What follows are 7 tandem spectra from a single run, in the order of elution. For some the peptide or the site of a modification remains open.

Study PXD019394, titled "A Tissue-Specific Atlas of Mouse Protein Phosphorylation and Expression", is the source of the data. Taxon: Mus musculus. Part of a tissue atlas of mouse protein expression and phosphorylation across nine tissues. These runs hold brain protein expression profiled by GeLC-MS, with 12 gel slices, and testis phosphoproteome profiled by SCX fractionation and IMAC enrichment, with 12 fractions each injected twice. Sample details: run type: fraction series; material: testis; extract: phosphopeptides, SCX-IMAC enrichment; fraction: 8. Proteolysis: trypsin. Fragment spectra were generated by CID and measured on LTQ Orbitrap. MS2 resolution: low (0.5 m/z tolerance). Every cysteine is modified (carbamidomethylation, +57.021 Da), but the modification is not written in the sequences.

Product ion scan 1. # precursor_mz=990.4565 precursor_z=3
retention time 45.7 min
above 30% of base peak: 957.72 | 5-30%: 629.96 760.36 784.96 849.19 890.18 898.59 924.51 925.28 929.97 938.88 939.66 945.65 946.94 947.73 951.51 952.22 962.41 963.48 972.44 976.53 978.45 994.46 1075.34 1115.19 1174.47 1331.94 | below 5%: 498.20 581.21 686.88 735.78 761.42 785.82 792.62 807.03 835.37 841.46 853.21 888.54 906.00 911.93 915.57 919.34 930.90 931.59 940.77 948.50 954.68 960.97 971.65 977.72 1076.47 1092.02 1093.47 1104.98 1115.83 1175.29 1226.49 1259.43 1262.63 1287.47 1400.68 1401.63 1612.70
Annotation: p-H3PO4+++ (957.72), b16-H3PO4++ (898.59), b15-H3PO4++ (849.19), b13++ (784.96), b11-H3PO4++ (629.96), y9 (962.41), y17-H3PO4++ or y16++ (890.18), y10 or b9-NH3 (1075.34), y11 (1174.47), b9-H3PO4 (994.46), y9 iso1 (963.48), y7 (760.36), b13-H3PO4++ (735.78), y13 (1400.68), b19++ (1104.98), y15 (1612.70), y13 iso1 (1401.63), y11 iso1 (1175.29), y7 iso1 (761.42), y15++ (807.03), b21++ (1226.49), b14-H3PO4++ (792.62)
Match: S[Phospho]EPDRGRLTPS[Phospho]PDIIVLSDNEASSPR picked at isotope +1
ID confidence: low
Also possible: SEPDRGRLT[Phospho]PS[Phospho]PDIIVLSDNEASSPR picked at isotope +1 - low

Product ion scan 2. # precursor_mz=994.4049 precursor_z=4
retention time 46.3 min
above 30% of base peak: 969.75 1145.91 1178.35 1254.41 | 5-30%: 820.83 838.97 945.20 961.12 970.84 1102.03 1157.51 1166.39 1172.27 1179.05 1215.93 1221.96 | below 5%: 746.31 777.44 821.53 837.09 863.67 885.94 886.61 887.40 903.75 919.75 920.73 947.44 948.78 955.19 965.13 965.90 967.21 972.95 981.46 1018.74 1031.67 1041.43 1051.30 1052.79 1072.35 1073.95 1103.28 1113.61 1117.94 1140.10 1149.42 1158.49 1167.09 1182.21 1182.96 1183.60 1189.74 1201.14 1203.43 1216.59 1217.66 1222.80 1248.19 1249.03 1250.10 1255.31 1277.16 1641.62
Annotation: p-H3PO4++++ (969.75), y29+++ (1178.35), y28+++ (1145.91), y31+++ (1254.41), y20-H2O++ (1221.96), y18++ (1102.03), y16++ (961.12), y30+++ (1215.93), y29-H2O+++ (1172.27), b9 (1031.67), b15-H3PO4++ (837.09), b14 (1641.62)
Match: VLDIPSKYDWS[Phospho]GAEES[Phospho]DDENAVCAAQNCQRPCK picked at isotope +2
ID confidence: medium
Also possible: VLDIPS[Phospho]KYDWSGAEES[Phospho]DDENAVCAAQNCQRPCK picked at isotope +2 - very low; VLDIPSKY[Phospho]DWSGAEES[Phospho]DDENAVCAAQNCQRPCK picked at isotope +2 - very low

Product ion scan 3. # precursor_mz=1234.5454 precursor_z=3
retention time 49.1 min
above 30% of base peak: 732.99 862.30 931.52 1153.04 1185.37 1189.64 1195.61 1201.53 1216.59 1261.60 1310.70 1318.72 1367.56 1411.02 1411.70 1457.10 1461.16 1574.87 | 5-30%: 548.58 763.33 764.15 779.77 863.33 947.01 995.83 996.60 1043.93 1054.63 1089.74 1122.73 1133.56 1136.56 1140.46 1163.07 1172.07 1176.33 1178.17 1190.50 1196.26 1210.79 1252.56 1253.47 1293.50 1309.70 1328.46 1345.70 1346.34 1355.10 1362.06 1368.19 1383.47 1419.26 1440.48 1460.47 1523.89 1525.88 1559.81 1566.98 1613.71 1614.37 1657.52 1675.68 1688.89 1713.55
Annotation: p-H3PO4+++ (1201.53), y24++ (1411.02), y22++ (1310.70), y27++ (1574.87), y23-H3PO4++ (1318.72), b22-H2O++ or b31-H3PO4+++ (1153.04), y23++ (1367.56), y22-H3PO4++ or y21++ (1261.60), b7-H2O (763.33), y25++ (1460.47), y27-H3PO4++ (1525.88), y24-H3PO4++ (1362.06), y17++ (1054.63), y19++ (1133.56), b7-H2O iso1 (764.15), b30++ (1713.55)
Match: ENPVLDIVSNPEQSAVEQGDSNS[Phospho]S[Phospho]FNEHLKEK picked at isotope +1
ID confidence: very low
Also possible: ENPVLDIVSNPEQSAVEQGDS[Phospho]NSS[Phospho]FNEHLKEK picked at isotope +1 - very low; ENPVLDIVSNPEQSAVEQGDS[Phospho]NS[Phospho]SFNEHLKEK picked at isotope +1 - very low; ENPVLDIVSNPEQS[Phospho]AVEQGDSNSS[Phospho]FNEHLKEK picked at isotope +1 - very low

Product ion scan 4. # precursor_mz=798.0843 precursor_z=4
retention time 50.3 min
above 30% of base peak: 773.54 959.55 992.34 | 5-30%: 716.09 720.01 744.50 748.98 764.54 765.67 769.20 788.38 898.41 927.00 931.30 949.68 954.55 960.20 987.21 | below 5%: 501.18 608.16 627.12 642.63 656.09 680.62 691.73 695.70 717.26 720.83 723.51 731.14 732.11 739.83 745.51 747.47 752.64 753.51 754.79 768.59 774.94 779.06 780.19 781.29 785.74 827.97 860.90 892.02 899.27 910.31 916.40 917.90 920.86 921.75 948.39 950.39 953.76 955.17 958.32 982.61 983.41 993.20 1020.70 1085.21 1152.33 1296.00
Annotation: none made
Match: no reliable match

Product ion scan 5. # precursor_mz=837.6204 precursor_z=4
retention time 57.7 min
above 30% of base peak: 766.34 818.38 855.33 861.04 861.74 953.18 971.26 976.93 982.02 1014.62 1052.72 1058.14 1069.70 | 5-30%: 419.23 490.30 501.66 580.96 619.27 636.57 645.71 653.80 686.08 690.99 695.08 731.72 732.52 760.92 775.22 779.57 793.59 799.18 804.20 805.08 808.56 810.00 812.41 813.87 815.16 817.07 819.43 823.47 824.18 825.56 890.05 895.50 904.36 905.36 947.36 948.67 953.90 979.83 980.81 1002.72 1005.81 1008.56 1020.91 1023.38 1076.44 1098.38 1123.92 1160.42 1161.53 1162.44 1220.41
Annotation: b28+++ or y17-H2O++ (1014.62), b27+++ (976.93), b26+++ or b9-H2O (953.18), b24+++ (861.04), b29+++ (1058.14), y6 (766.34), b9 (971.26), b28-H3PO4+++ (982.02), b20++ (1069.70), b23+++ (818.38), b22++ (1162.44), y16++ or y27+++ (979.83), b14-H3PO4++ (645.71), y4 (490.30), y5 (619.27), y8 or y17++ (1023.38), b10-H3PO4++ (501.66), y7 (895.50), y3 (419.23), y20++ (1123.92)
Match: SRS[Phospho]PGT[Phospho]PAGEGSGSPPKWQIGEQEFEALMR picked at isotope +1
ID confidence: very low
Also possible: SRS[Phospho]PGTPAGEGSGS[Phospho]PPKWQIGEQEFEALMR picked at isotope +1 - very low; S[Phospho]RS[Phospho]PGTPAGEGSGSPPKWQIGEQEFEALMR picked at isotope +1 - very low; SRSPGT[Phospho]PAGEGSGS[Phospho]PPKWQIGEQEFEALMR picked at isotope +1 - very low

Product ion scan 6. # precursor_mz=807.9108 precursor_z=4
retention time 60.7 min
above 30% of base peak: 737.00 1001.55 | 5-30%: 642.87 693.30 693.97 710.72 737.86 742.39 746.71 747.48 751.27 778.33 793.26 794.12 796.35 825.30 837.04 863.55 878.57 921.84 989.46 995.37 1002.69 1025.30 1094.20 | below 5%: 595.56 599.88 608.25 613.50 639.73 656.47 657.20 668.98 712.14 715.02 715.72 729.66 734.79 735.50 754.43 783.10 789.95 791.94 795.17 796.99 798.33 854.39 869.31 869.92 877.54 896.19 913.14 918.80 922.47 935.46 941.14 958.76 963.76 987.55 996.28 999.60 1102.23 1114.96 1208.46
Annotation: y28+++ (1001.55), y14++ (737.00), y13++ (693.30), y28-H2O+++ (995.37), y15++ (793.26), y16++ (837.04), y12++ (642.87), y9 (987.55)
Match: ILPAWMLAESLSDQSLSTPAEGGDKDVIQR picked at isotope +1
ID confidence: fairly high
Also possible: none
Molecular formula: C140H227N37O48S; Intensity explained: 44%; Backbone bonds with an ion: 7 of 29; Stretches of unproven order: P3-Q14, P19-E21, G22-R30

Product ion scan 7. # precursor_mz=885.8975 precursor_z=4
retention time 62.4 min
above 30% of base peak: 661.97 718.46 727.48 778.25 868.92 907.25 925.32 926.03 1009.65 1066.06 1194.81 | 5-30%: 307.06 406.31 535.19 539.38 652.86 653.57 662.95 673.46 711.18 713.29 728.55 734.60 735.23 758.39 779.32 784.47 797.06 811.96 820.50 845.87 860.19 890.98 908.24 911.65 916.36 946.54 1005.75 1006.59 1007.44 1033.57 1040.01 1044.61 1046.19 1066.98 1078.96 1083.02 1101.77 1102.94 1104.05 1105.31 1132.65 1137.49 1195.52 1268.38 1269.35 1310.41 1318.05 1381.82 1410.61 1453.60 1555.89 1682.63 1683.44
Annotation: none made
Match: unidentified